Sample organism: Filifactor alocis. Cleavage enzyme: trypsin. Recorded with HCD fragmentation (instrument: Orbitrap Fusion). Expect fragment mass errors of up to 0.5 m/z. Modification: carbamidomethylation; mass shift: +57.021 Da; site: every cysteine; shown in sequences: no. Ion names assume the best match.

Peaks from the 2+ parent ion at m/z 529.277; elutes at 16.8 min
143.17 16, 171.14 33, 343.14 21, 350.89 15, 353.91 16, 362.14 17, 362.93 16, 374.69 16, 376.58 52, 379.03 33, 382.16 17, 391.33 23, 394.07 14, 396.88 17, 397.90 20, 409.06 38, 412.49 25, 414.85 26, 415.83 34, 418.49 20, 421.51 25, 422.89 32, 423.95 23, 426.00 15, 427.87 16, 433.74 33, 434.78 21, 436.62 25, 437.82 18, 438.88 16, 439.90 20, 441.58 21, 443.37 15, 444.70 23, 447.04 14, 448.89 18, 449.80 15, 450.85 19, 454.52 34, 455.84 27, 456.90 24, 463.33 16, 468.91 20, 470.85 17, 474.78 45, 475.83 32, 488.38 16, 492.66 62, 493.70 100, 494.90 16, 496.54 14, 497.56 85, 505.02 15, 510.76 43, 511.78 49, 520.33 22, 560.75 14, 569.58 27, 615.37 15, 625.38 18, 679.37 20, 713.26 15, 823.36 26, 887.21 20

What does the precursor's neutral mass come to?
Mass (neutral) 1056.539 Da, computed as (m/z − 1.00728) × 2.

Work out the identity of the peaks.
a2 = 143.17; b2 = 171.14; y4 = 362.14; b4 = 379.03; y8 2+ = 409.06; precursor-H2O 2+ = 520.33; y7 = 679.37

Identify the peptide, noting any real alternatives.
GIAHM[Oxidation]GIGSAK, probability 0.95

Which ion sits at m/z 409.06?
The peak at m/z 409.06 is the ion y8 2+, which here means the last 8 residues (HMGIGSAK), charge 2+.

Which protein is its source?
Cell division protein FtsZ (ftsZ, D6GRV7), residues 223 to 233.

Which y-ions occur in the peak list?
y4, y7 and y8.